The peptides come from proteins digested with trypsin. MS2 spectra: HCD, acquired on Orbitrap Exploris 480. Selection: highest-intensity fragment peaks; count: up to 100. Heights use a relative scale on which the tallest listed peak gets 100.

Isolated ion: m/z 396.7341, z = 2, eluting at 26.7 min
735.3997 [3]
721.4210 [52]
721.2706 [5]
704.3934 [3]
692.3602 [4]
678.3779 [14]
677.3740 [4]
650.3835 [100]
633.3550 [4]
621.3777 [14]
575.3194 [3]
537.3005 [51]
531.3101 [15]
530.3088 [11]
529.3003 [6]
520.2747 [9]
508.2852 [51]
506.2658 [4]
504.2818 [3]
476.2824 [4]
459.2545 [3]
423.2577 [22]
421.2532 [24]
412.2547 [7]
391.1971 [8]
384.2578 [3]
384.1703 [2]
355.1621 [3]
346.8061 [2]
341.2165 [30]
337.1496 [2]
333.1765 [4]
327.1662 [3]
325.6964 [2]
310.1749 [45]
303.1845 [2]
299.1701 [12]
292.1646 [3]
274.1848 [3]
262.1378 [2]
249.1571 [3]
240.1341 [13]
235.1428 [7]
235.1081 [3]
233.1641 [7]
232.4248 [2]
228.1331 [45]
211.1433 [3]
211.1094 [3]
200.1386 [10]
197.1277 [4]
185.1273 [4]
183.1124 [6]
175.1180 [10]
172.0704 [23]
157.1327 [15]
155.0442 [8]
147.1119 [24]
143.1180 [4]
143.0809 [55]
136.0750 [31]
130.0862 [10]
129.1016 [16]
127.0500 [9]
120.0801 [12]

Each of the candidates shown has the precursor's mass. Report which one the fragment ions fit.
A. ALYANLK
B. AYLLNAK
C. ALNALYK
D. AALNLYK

Answer: D, AALNLYK. The b and y ion matches total 3 for A, 4 for B, 6 for C and 8 for D.

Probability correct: 0.99
What each peak is:
| m/z | ion |
|---|---|
| 650.3835 | y5 |
| 143.0809 | b2 |
| 721.4210 | y6 |
| 537.3005 | y4 |
| 310.1749 | y2 |
| 228.1331 | int(LN) |
| 136.0750 | imm(Y) |
| 341.2165 | int(LNL) |
| 147.1119 | y1 |
| 423.2577 | y3 |
| 129.1016 | y1-H2O |
| 157.1327 | int(AL-CO) |
| 299.1701 | int(ALN) |
| 200.1386 | int(LN-CO) |
| 130.0862 | y1-NH3 |
| 520.2747 | y4-NH3 |
| 391.1971 | int(NLY) |
| 412.2547 | int(ALNL) |
| 185.1273 | int(AL) |
| 633.3550 | y5-NH3 |
| 292.1646 | y2-H2O |
| 704.3934 | y6-NH3 |
| 504.2818 | int(LNLY) |
| 325.6964 | y5++ |